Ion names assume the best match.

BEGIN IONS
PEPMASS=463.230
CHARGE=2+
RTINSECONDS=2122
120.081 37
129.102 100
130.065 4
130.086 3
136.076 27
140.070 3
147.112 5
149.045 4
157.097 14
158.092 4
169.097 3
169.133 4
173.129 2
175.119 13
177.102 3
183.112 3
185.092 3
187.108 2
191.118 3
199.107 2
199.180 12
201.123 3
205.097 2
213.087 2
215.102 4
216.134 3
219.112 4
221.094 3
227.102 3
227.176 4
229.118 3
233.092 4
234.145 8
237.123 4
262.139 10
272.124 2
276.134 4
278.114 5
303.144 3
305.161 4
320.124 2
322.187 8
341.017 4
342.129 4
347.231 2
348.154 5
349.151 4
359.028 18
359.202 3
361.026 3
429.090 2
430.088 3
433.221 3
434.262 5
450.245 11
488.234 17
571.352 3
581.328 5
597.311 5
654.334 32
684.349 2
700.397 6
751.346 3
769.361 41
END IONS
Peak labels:
175.119	y1 +R
322.187	y2 +F
450.245	y3 +Q
597.311	y4 +F
654.334	y5 +G
769.361	y6 +D
157.097	b2 +GV
272.124	b3 +D
751.346	b7
158.092	y1-NH3
305.161	y2-NH3
433.221	y3-NH3
129.102	a2
177.102	int GF-CO
187.108	int VD-CO
205.097	int GF
215.102	int VD
276.134	int FQ
320.124	int DGF
120.081	Imm-F
Possible peptides: {"GVDGFQFR": "near certain, 99%"}
Calculated mass: 924.4454 Da
Explained intensity: 57%
Bonds covered: 6 of 7
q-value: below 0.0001
Taxon: Mus musculus
Measured neutral mass: 924.445 Da
Residues whose order the peaks leave open: G1-V2

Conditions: The sample analysed here came from Mus musculus. Experimental condition: material: kidney mitochondrial membranes; genotype: Ndufs4 knockout (-/-); health: Leigh syndrome model; time: age 4-5 weeks. Proteolysis: trypsin. Acquisition: HCD on Q Exactive HF.